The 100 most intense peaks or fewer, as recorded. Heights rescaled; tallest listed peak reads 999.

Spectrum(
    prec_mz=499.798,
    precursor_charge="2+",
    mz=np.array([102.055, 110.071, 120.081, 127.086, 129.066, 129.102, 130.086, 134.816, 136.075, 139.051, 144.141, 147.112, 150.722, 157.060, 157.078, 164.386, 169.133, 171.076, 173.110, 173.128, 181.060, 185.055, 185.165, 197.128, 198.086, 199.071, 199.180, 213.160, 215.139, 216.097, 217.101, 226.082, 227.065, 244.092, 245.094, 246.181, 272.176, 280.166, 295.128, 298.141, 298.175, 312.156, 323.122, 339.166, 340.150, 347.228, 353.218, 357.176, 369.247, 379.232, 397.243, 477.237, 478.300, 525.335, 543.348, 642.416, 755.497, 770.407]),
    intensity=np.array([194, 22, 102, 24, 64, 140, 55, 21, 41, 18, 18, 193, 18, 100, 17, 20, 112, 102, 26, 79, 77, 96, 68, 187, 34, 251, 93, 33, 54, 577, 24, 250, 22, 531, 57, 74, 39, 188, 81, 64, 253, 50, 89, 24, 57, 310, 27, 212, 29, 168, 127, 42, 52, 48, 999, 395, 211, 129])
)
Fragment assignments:
- y1 +K, 147.112
- y2 +V, 246.181
- y3 +T, 347.228
- y5 +PV, 543.348
- y5++, 272.176
- y6 +V, 642.416
- y7 +I, 755.497
- b2 +NE, 244.092
- b3 +I, 357.176
- y1-H2O, 129.102
- y1-NH3, 130.086
- y4-NH3++, 215.139
- y5-H2O, 525.335
- y7-H2O++, 369.247
- b2-H2O, 226.082
- b2-NH3, 227.065
- b3-H2O, 339.166
- b3-NH3, 340.150
- a2, 216.097
- int VP-CO, 169.133
- int IV-CO, 185.165
- int VP, 197.128
- int IV, 213.160
- int PVT-H2O, 280.166
- int PVT, 298.175
- int VPVT, 397.243
- imm. E, 102.055
- a2 13C, 217.101
- b2 13C, 245.094
ID: NEIVPVTVK
Estimated confidence: 0.99
Modified residues: none | Elemental formula: C45H79N11O14 | Matched intensity: 74% | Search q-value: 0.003 | Observed mass: 997.581 Da | Order taken from the database: N1-E2, P5-V6

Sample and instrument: Digestion protease: trypsin. Instrument for these spectra: Q Exactive. Processing: isotope clusters collapsed and converted to charge 1; other peaks left as measured.